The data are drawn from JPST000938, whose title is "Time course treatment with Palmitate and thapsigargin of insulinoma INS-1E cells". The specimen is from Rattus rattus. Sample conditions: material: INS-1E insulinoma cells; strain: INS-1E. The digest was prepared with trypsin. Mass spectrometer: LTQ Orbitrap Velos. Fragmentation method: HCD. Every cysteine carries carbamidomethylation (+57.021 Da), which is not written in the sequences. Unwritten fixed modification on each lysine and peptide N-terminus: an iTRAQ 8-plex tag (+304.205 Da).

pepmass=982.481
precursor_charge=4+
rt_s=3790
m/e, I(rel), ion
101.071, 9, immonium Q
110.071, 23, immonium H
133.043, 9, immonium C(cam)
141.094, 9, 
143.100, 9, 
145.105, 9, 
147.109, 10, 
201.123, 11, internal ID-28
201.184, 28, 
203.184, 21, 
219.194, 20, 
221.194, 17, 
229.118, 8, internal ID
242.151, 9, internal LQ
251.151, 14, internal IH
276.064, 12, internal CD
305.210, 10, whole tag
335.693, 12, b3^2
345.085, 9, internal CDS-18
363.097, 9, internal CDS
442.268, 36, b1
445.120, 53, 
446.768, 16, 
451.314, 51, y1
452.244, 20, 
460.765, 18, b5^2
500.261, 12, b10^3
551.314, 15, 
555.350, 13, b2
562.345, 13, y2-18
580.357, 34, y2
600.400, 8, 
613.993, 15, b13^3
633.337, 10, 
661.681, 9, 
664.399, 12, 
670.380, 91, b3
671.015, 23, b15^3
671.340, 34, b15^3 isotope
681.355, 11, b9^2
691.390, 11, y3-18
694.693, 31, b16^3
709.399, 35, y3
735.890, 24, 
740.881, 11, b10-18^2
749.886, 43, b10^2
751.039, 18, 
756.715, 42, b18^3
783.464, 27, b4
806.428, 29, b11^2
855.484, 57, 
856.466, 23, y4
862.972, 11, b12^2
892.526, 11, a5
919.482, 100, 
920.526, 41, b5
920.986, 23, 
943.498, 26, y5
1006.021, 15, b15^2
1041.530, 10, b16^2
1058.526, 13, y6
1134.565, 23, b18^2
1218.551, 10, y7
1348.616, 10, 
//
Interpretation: HIDIHPENTHILDGNAADLQAECDSFEEK - confident
Molecular formula: C154[13C]14H260N46[15N]2O58S; Share of listed intensity explained: 64%; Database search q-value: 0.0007; Neutral mass: 3925.895 Da; Order taken from the database: P6-T9, G14-N15, A17-D18, L19-E22